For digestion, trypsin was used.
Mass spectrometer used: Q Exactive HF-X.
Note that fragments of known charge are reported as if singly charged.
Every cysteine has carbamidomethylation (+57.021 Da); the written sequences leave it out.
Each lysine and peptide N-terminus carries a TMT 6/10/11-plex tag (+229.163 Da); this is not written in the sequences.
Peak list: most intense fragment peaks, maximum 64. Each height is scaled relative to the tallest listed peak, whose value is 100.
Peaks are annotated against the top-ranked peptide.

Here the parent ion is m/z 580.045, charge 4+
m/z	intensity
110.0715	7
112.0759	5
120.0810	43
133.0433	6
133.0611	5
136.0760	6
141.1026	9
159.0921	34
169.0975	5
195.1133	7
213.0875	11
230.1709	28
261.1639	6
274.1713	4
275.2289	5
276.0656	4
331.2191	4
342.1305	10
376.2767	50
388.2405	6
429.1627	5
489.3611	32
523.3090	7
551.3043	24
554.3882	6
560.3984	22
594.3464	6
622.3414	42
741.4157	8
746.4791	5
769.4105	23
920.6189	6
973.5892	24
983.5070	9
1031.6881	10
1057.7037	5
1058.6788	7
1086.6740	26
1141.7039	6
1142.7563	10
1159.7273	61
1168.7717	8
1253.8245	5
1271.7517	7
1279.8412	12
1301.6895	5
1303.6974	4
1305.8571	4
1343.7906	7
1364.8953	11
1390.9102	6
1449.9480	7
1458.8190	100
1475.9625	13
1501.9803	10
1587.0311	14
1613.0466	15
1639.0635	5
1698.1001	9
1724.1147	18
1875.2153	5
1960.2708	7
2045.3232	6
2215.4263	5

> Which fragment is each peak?
Imm-F	120.0810
Imm-C(cam)	133.0433
Imm-Y	136.0760
Imm-W	159.0921
intact tag	230.1709
b1	331.2191
internal PDE	342.1305
y1	376.2767
b2	388.2405
internal PDES	429.1627
y2	489.3611
a3	523.3090
b3	551.3043
y3	560.3984
a4	594.3464
b4	622.3414
a5	741.4157
y4	746.4791
b5	769.4105
b7	983.5070

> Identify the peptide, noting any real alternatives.
TGYAFVDCPDESWALK
Confidence in the match: very strong, 99%
Runners-up: none